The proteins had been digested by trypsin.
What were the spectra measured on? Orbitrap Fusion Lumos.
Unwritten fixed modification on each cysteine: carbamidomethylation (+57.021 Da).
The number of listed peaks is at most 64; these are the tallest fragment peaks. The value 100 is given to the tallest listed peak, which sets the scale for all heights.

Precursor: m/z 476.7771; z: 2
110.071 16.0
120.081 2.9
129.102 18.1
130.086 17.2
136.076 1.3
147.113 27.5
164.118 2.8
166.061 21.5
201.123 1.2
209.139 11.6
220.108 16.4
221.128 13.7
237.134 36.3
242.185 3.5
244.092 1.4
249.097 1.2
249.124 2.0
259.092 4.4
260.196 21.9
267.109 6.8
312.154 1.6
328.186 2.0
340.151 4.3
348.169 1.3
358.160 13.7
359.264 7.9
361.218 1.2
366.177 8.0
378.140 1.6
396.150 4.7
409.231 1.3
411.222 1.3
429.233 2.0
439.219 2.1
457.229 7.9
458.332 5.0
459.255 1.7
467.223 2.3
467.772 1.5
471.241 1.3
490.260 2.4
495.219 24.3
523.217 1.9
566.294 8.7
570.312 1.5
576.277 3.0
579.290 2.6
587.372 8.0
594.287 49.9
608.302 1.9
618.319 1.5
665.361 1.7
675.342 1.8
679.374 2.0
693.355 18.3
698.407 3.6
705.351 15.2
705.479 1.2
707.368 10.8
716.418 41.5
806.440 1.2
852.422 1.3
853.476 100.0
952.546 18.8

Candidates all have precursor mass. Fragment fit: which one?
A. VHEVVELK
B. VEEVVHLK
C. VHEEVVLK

Candidate C: VHEEVVLK.

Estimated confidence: 0.99
Peak labels: imm. H 110.071, y1-H2O 129.102, y1-NH3 130.086, y1 147.113, a2 209.139, b2 237.134, y2-H2O 242.185, HE-H2O internal 249.097, EE internal 259.092, y2 260.196, HE internal 267.109, EVV internal 328.186, EEV-H2O internal 340.151, b3-H2O 348.169, EEV internal 358.160, y3 359.264, b3 366.177, HEE-H2O internal 378.140, HEE internal 396.150, EEVV internal 457.229, y4 458.332, a4 467.223, prec-H2O++ 467.772, b4 495.219, a5 566.294, b5-H2O 576.277, y5 587.372, b5 594.287, a6 665.361, b6-H2O 675.342, b6 693.355, y6-H2O 698.407, y6 716.418, b7 806.440, y7 853.476, prec 952.546